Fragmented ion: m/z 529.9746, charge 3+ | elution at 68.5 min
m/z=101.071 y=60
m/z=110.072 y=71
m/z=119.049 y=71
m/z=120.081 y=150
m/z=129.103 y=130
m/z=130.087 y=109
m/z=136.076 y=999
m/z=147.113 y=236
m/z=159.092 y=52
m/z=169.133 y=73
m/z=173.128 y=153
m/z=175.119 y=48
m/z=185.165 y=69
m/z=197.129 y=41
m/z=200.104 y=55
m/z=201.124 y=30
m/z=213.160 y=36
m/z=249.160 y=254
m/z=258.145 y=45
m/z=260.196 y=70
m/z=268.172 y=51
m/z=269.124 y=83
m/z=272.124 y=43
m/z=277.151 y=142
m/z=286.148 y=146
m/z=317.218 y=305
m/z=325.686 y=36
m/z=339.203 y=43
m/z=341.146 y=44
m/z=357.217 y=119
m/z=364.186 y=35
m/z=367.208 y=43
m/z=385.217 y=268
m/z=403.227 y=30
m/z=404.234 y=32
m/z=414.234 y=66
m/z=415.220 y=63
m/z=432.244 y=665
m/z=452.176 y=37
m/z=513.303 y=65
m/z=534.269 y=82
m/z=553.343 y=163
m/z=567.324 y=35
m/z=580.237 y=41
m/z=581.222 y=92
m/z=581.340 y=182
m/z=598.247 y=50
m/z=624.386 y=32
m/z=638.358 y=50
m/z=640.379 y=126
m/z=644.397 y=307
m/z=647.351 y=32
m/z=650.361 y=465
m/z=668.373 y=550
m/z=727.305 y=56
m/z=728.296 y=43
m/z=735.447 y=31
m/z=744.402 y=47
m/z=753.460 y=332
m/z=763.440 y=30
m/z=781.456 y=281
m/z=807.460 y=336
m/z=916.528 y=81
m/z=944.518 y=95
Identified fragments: 129.103 (y1-H2O+); 130.087 (y1-NH3+); 136.076 (immonium Y); 147.113 (y1+); 169.133 (int(VP-CO)); 173.128 (int(SI-CO)); 185.165 (int(LV-CO)); 197.129 (int(VP)); 201.124 (int(SI)); 213.160 (int(LV)); 260.196 (y2+); 269.124 (b2-NH3+); 272.124 (int(VN[Deamidated]G)); 286.148 (b2+); 317.218 (y3+); 325.686 (b6-H2O++); 364.186 (int(SIY)); 367.208 (b3-H2O+); 385.217 (b3+); 404.234 (y7++); 414.234 (y4-H2O+); 415.220 (y4-NH3+); 432.244 (y4+); 553.343 (a5+); 581.340 (b5+); 640.379 (a6+); 644.397 (y6+); 650.361 (b6-H2O+); 668.373 (b6+); 753.460 (a7+); 763.440 (b7-H2O+); 781.456 (b7+); 807.460 (y7+); 916.528 (a8+); 944.518 (b8+)
Rank 1: ERVPVSIYLVN[Deamidated]GIK
Confidence in the match: 99%
Not ruled out: none
PTMs: deamidation on N11; Formula: C73H122N18O21; Calculated monoisotopic mass: 1586.9032 Da; Precursor error: -0.8 ppm; Share of listed intensity explained: 78%; Bonds covered: 10 of 13; Order not fixed by the main ion series: E1-R2, P4-V5, L9-V10

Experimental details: Enzymatic digestion was performed using trypsin. Tandem mass spectra were obtained on Q Exactive HF by means of HCD fragmentation.